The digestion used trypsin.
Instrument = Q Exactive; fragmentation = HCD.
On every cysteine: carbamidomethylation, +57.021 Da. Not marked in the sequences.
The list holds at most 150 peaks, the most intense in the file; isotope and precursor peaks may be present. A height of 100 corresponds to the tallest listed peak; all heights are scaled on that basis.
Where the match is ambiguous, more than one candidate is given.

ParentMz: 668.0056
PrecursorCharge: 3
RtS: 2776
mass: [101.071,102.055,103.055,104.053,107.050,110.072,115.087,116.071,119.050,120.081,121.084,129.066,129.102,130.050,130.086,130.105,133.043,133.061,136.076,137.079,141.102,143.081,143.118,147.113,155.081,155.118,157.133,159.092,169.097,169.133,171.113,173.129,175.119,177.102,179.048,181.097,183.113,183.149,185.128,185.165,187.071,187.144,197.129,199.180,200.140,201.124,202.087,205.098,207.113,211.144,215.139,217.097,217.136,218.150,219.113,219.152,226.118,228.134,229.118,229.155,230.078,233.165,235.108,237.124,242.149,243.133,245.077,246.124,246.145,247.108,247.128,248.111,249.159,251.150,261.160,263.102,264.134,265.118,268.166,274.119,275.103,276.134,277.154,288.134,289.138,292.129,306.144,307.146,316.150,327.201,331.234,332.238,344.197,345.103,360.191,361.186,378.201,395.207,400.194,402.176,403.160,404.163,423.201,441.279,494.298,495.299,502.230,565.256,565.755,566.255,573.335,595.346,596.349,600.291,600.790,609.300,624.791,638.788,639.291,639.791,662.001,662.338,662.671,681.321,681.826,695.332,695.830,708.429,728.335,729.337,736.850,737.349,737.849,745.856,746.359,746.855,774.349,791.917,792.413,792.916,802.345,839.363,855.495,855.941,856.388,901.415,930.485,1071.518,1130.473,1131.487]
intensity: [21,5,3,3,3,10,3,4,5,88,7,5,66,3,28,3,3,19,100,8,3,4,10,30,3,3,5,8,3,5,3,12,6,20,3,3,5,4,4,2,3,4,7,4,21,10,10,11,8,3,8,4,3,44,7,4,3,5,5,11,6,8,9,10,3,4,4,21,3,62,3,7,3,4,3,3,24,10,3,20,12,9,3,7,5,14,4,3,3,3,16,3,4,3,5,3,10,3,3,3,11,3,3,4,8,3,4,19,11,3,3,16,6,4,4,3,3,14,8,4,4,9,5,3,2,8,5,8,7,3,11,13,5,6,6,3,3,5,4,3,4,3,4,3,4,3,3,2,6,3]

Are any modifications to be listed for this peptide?
No modifications to list.

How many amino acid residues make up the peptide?
It has 17 residues.

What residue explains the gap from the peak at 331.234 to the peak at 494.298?
The match is tyrosine (Y): gap 163.064, residue mass 163.063.

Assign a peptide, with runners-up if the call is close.
1) QYQGGREVNDFITYLAK - 99%

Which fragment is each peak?
147.11	y1
218.15	y2
331.23	y3
494.30	y4
595.35	y5
708.43	y6
855.50	y7
791.92	y14²⁺
855.94	y15²⁺
292.13	b2
129.10	y1-H2O
130.09	y1-NH3
200.14	y2-H2O
201.12	y2-NH3
274.12	b2-H2O
275.10	b2-NH3
402.18	b3-H2O
403.16	b3-NH3
802.35	b7-NH3
901.42	b8-NH3
565.26	b10-H2O²⁺
638.79	b11-H2O²⁺
695.33	b12-H2O²⁺
745.86	b13-H2O²⁺
101.07	a1
264.13	a2
662.00	p-H2O³⁺
157.13	internal LA-CO
185.13	internal LA
187.14	internal IT-CO
197.13	internal IT-H2O
215.14	internal IT
229.12	internal EV
230.08	internal ND
233.17	internal FI-CO
235.11	internal DF-CO
237.12	internal TY-CO
247.11	internal TY-H2O
249.16	internal YL-CO
261.16	internal FI
263.10	internal DF
265.12	internal TY
277.15	internal YL
360.19	internal ITY-H2O
378.20	internal ITY
400.19	internal GGRE
102.06	immonium E
120.08	immonium F
136.08	immonium Y
121.08	immonium F 13C
130.11	y1-H2O 13C
137.08	immonium Y 13C
219.15	y2 13C
248.11	internal TY-H2O 13C
332.24	y3 13C
404.16	b3-NH3 13C
495.30	y4 13C
565.76	b10-H2O²⁺ 13C
566.26	b10-H2O²⁺ 13C2
596.35	y5 13C
639.29	b11-H2O²⁺ 13C
639.79	b11-H2O²⁺ 13C2
662.34	p-H2O³⁺ 13C
662.67	p-H2O³⁺ 13C2
695.83	b12-H2O²⁺ 13C
746.36	b13-H2O²⁺ 13C
746.86	b13-H2O²⁺ 13C2
792.41	y14²⁺ 13C
792.92	y14²⁺ 13C2

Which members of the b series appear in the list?
b2.

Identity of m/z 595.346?
The peak at m/z 595.346 is y5: the last 5 residues (TYLAK), charge 1+.